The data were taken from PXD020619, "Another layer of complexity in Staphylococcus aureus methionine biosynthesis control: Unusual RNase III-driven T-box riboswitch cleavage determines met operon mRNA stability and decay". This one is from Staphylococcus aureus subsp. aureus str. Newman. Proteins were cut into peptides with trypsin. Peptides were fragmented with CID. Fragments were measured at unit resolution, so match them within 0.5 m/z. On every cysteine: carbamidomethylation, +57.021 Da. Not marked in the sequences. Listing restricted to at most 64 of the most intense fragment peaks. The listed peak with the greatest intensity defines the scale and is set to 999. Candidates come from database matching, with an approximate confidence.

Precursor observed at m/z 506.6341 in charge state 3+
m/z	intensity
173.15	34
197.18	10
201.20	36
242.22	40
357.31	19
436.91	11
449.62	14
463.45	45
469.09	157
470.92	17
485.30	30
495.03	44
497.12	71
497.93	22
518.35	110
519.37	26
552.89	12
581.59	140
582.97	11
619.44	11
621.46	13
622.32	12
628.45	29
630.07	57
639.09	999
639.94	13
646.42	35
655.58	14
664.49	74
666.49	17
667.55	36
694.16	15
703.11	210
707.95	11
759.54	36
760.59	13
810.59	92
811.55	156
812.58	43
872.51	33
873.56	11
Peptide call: IKDGTMILKPVFR
Estimated confidence: 0.99
Modifications: none; Elemental formula: C70H120N18O17S; Theoretical neutral mass: 1516.8800 Da; Mass error: +0.3 ppm; Backbone bonds with an ion: 5 of 12; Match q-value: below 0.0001; Neutral mass: 1516.880 Da
Annotated peaks:
  518.35 y4
  581.59 y10^2
  639.09 y11^2
  703.11 y12^2
  469.09 y12^3
  242.22 b2
  872.51 b8
  630.07 y11-H2O^2
  519.37 y4 isotope
  873.56 b8 isotope